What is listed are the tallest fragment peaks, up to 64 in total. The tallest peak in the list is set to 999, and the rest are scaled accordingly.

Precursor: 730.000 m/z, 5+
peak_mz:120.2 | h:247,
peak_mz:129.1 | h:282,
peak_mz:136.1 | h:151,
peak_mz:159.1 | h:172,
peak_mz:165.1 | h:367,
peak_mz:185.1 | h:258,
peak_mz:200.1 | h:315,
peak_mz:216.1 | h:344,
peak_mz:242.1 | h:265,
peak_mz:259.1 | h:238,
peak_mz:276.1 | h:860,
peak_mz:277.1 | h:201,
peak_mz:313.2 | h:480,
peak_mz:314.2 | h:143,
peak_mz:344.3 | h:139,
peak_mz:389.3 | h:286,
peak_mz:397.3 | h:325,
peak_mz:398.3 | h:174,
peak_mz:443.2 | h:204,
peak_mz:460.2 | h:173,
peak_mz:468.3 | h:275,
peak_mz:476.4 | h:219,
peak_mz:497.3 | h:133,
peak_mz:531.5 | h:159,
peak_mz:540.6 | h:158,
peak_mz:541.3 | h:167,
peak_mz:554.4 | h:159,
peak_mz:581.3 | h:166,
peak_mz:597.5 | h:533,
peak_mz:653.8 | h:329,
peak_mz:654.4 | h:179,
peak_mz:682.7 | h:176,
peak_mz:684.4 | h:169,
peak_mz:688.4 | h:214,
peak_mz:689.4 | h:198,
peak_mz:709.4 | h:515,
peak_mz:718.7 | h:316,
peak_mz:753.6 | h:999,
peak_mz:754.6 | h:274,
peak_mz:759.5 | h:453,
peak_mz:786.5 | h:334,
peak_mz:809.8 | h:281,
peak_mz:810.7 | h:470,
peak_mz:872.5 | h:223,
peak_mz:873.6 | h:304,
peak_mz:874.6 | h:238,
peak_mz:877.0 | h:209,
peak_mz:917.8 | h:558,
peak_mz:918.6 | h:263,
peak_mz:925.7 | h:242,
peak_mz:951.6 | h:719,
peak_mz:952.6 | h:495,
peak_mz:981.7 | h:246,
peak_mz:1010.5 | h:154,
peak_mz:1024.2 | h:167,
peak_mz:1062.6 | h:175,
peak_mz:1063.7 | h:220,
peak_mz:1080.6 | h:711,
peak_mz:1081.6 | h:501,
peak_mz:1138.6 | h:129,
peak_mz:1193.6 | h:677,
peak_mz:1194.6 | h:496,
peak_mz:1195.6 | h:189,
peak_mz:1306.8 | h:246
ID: FQLAVEALEQEKQGLQSQIAQILEGGQQLAHLK, probability 99%
Modifications: none | Chemical formula: C161H265N45O51 | Monoisotopic mass: 3644.9526 Da | Cleavages seen: 18 of 32 | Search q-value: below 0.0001 | Protein: Nestin (Nes, Q6P5H2) | Organism: Mus musculus | Measured neutral mass: 3644.964 Da
Peak assignments:
peak_mz:120.2 | h:247 | ann:?,
peak_mz:129.1 | h:282 | ann:y1-H2O,
peak_mz:136.1 | h:151 | ann:?,
peak_mz:159.1 | h:172 | ann:?,
peak_mz:165.1 | h:367 | ann:?,
peak_mz:185.1 | h:258 | ann:?,
peak_mz:200.1 | h:315 | ann:?,
peak_mz:216.1 | h:344 | ann:?,
peak_mz:242.1 | h:265 | ann:y2-H2O,
peak_mz:259.1 | h:238 | ann:b2-NH3,
peak_mz:276.1 | h:860 | ann:b2,
peak_mz:277.1 | h:201 | ann:?,
peak_mz:313.2 | h:480 | ann:?,
peak_mz:314.2 | h:143 | ann:?,
peak_mz:344.3 | h:139 | ann:?,
peak_mz:389.3 | h:286 | ann:b3,
peak_mz:397.3 | h:325 | ann:y3,
peak_mz:398.3 | h:174 | ann:?,
peak_mz:443.2 | h:204 | ann:b4-NH3,
peak_mz:460.2 | h:173 | ann:b4,
peak_mz:468.3 | h:275 | ann:y4,
peak_mz:476.4 | h:219 | ann:y9++,
peak_mz:497.3 | h:133 | ann:?,
peak_mz:531.5 | h:159 | ann:?,
peak_mz:540.6 | h:158 | ann:?,
peak_mz:541.3 | h:167 | ann:b5-H2O,
peak_mz:554.4 | h:159 | ann:?,
peak_mz:581.3 | h:166 | ann:y5,
peak_mz:597.5 | h:533 | ann:y11++,
peak_mz:653.8 | h:329 | ann:?,
peak_mz:654.4 | h:179 | ann:?,
peak_mz:682.7 | h:176 | ann:?,
peak_mz:684.4 | h:169 | ann:?,
peak_mz:688.4 | h:214 | ann:b6,
peak_mz:689.4 | h:198 | ann:?,
peak_mz:709.4 | h:515 | ann:y6,
peak_mz:718.7 | h:316 | ann:?,
peak_mz:753.6 | h:999 | ann:y14++,
peak_mz:754.6 | h:274 | ann:?,
peak_mz:759.5 | h:453 | ann:b7,
peak_mz:786.5 | h:334 | ann:b14++,
peak_mz:809.8 | h:281 | ann:?,
peak_mz:810.7 | h:470 | ann:?,
peak_mz:872.5 | h:223 | ann:b8,
peak_mz:873.6 | h:304 | ann:?,
peak_mz:874.6 | h:238 | ann:?,
peak_mz:877.0 | h:209 | ann:?,
peak_mz:917.8 | h:558 | ann:y17++,
peak_mz:918.6 | h:263 | ann:?,
peak_mz:925.7 | h:242 | ann:y25+++,
peak_mz:951.6 | h:719 | ann:y9,
peak_mz:952.6 | h:495 | ann:y9 M+1,
peak_mz:981.7 | h:246 | ann:y18++,
peak_mz:1010.5 | h:154 | ann:?,
peak_mz:1024.2 | h:167 | ann:?,
peak_mz:1062.6 | h:175 | ann:?,
peak_mz:1063.7 | h:220 | ann:?,
peak_mz:1080.6 | h:711 | ann:y10,
peak_mz:1081.6 | h:501 | ann:y10 M+1,
peak_mz:1138.6 | h:129 | ann:?,
peak_mz:1193.6 | h:677 | ann:y11,
peak_mz:1194.6 | h:496 | ann:?,
peak_mz:1195.6 | h:189 | ann:?,
peak_mz:1306.8 | h:246 | ann:y12

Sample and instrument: The sample analysed here came from Mus musculus. Sample details: strain: TX1072 female embryonic stem cell line or derived clone; material: embryonic stem cell nuclear extract; extract: anti-FLAG immunoprecipitation, on-bead digest. Digestion enzyme: trypsin. Instrument: Orbitrap Fusion; fragmentation: HCD. Fragment m/z values are accurate only to about 0.5.